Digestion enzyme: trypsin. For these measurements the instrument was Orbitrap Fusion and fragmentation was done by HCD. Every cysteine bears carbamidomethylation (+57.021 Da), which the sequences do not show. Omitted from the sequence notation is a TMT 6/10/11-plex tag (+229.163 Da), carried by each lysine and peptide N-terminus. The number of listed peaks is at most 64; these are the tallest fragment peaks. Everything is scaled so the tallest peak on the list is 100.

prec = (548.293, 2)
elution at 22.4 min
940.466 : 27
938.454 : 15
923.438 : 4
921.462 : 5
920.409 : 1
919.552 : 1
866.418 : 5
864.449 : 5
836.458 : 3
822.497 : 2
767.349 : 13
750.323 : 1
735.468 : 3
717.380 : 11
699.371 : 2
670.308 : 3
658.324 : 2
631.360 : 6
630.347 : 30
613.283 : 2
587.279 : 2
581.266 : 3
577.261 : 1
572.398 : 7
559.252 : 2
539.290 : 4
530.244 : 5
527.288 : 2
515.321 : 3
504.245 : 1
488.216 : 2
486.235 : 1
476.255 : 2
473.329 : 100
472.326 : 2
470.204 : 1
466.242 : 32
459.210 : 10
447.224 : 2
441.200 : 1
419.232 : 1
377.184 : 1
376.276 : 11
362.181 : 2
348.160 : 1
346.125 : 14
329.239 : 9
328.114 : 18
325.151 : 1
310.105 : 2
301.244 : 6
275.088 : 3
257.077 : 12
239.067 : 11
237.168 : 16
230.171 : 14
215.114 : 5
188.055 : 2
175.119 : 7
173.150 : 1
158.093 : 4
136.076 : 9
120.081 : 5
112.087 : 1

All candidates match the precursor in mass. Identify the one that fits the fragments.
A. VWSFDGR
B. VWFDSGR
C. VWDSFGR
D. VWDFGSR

Best fit: C

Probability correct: 0.99
Peak assignments: 112.09 = Imm-R-17 | 120.08 = Imm-F | 158.09 = y1-17 | 175.12 = y1 | 215.11 = y2-17 | 230.17 = intact tag | 301.24 = a1 | 329.24 = b1 | 362.18 = y3-17 | 466.24 = y4 | 515.32 = b2 | 539.29 = precursor-18^2 | 581.27 = y5 | 630.35 = b3 | 699.37 = b4-18 | 717.38 = b4 | 750.32 = y6-17 | 767.35 = y6 | 836.46 = a5 | 864.45 = b5 | 921.46 = b6